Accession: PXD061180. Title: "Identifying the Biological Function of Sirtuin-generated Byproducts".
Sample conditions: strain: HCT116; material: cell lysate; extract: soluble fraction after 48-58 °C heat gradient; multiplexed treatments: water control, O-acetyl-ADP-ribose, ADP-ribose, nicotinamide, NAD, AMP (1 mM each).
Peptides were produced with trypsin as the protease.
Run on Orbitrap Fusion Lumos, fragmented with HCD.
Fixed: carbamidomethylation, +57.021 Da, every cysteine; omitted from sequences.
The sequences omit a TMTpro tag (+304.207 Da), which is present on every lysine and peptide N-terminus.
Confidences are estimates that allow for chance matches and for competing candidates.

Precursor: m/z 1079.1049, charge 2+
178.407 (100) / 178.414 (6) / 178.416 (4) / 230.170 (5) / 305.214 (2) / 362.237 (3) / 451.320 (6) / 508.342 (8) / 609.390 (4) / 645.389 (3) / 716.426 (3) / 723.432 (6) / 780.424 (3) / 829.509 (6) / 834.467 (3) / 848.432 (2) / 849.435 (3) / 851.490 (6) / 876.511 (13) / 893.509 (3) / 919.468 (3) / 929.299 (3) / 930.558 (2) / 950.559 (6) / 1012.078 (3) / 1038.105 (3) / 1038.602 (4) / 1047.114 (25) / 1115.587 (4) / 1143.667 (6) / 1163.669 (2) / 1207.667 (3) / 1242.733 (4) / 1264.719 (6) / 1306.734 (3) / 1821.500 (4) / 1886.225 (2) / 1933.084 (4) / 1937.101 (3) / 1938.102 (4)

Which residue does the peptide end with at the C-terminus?
Lysine, K.

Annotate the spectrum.
y1 (451.320), y2 (508.342), y3 (609.390), y4 (723.432), y5 (851.490), y6 (950.559), y8 (1163.669), y9 (1264.719), b1 (362.237), b5 (780.424), b6 (893.509), b9 (1207.667), b10 (1306.734), y5-NH3 (834.467), b4-CH4SO (645.389), b5-CH4SO (716.426), b6-CH4SO (829.509), b7-CH4SO (930.558), b9-CH4SO (1143.667), b10-CH4SO (1242.733), precursor-CH4SO²⁺ (1047.114), cleaved tag (305.214)

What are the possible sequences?
1. GM[+15.9949]LSAITNVVQNTGK - 0.90

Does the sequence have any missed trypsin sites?
Missed sites: 0.

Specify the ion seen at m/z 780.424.
Peak m/z 780.424 -> b5: the first 5 residues (GMLSA), charge 1+.

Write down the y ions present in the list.
y1, y2, y3, y4, y5, y6, y8 and y9.

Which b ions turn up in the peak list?
b1, b5, b6, b9 and b10.